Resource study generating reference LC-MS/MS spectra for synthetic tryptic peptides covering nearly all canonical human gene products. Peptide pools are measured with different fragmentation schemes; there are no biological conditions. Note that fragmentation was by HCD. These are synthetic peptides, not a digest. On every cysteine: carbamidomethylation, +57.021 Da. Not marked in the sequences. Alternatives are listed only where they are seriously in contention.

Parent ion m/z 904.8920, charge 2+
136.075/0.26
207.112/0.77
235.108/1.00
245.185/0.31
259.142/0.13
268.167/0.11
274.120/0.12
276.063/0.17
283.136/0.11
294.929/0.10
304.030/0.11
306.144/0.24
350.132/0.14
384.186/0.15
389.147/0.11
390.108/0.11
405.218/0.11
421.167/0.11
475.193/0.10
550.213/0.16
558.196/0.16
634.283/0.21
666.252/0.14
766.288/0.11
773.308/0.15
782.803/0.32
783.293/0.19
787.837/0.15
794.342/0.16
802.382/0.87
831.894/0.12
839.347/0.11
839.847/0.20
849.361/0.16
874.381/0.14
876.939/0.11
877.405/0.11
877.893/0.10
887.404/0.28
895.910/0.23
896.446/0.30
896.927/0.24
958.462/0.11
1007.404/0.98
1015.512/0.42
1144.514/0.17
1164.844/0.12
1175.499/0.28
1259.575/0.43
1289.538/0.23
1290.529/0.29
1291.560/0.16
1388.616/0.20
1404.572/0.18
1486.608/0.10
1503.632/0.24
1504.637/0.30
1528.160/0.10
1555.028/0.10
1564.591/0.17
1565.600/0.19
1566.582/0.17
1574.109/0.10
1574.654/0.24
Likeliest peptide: AYADEDEGRPANDCLL (very high)
Mods: only the fixed ones; Calculated monoisotopic mass: 1807.7683 Da; Matched intensity: 68%; Backbone bonds with an ion: 12 of 15
Identified fragments:
136.075/0.26 immonium Y
207.112/0.77 a2
235.108/1.00 b2
245.185/0.31 y2
259.142/0.13 n/a
268.167/0.11 n/a
274.120/0.12 int(CL)
276.063/0.17 int(DC)
283.136/0.11 n/a
294.929/0.10 n/a
304.030/0.11 n/a
306.144/0.24 b3
350.132/0.14 int(YAD)
384.186/0.15 n/a
389.147/0.11 int(DCL)
390.108/0.11 int(NDC)
405.218/0.11 y3
421.167/0.11 b4
475.193/0.10 n/a
550.213/0.16 b5
558.196/0.16 int(PANDC)
634.283/0.21 y5
666.252/0.14 n/a
766.288/0.11 n/a
773.308/0.15 n/a
782.803/0.32 b14^2
783.293/0.19 n/a
787.837/0.15 y14^2
794.342/0.16 n/a
802.382/0.87 y7
831.894/0.12 n/a
839.347/0.11 b15^2
839.847/0.20 b15^2 isotope
849.361/0.16 n/a
874.381/0.14 n/a
876.939/0.11 n/a
877.405/0.11 n/a
877.893/0.10 n/a
887.404/0.28 n/a
895.910/0.23 n/a
896.446/0.30 n/a
896.927/0.24 n/a
958.462/0.11 y8
1007.404/0.98 b9
1015.512/0.42 y9
1144.514/0.17 n/a
1164.844/0.12 n/a
1175.499/0.28 b11
1259.575/0.43 y11
1289.538/0.23 b12
1290.529/0.29 n/a
1291.560/0.16 n/a
1388.616/0.20 y12
1404.572/0.18 b13
1486.608/0.10 y13-NH3
1503.632/0.24 y13
1504.637/0.30 y13 isotope
1528.160/0.10 n/a
1555.028/0.10 n/a
1564.591/0.17 b14
1565.600/0.19 b14 isotope
1566.582/0.17 n/a
1574.109/0.10 n/a
1574.654/0.24 y14